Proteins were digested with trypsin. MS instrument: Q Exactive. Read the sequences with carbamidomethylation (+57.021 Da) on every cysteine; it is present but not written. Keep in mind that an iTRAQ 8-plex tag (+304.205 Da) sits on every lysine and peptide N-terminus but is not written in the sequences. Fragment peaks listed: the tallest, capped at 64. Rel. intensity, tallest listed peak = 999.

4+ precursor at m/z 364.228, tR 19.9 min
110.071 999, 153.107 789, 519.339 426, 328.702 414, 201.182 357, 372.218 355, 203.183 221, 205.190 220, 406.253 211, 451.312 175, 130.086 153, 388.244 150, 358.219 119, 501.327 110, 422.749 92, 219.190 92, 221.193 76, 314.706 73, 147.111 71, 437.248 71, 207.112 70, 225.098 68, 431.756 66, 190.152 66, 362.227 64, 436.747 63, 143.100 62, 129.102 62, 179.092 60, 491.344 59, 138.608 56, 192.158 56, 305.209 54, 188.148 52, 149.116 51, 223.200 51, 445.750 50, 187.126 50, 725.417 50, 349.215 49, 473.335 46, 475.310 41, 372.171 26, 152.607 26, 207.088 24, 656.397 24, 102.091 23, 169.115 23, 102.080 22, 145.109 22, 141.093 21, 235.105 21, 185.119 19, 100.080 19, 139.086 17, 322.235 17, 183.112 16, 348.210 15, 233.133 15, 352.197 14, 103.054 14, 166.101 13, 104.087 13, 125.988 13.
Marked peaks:
110.071,imm(H)
207.112,internal-SF-CO
225.098,internal-HS
235.105,internal-SF
305.209,cleaved tag
328.702,b3++
372.218,b4++
406.253,b1+
436.747,b5-H2O++
445.750,b5++
451.312,y1+
491.344,a2+
501.327,b2-H2O+
519.339,b2+
656.397,b3+
725.417,b4-H2O+
Assignment: TLHSFIK
Conf.: confident, 98%
PTMs: only the fixed ones; Chemical formula: C54[13C]14H112N16[15N]2O16; Intensity explained: 46%; Cleavages seen: 6 of 6; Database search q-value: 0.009; Protein: Annexin (B7U3W3); Residues: 296-302; Species: Ctenopharyngodon idella; Order not shown by the fragments: none